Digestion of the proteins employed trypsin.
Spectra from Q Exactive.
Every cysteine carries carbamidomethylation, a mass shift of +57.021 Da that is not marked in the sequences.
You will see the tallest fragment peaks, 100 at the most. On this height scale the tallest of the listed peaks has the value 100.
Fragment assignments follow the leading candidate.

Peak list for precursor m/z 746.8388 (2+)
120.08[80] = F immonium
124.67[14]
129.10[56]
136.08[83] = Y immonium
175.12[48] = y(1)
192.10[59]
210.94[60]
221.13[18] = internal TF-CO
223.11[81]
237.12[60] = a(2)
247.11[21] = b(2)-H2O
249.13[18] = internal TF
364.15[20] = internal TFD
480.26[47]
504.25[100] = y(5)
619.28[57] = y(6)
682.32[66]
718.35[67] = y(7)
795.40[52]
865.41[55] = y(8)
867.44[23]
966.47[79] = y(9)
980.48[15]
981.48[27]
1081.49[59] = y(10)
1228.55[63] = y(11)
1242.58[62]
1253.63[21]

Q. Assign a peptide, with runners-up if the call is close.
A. YTFDTFVDGASNR (0.99)

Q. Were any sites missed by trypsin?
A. Count: 0.

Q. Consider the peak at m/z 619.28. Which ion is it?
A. m/z 619.28 corresponds to y(6), i.e. the last 6 residues (DGASNR), charge 1+.

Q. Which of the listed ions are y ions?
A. y1, y5, y6, y7, y8, y9, y10 and y11.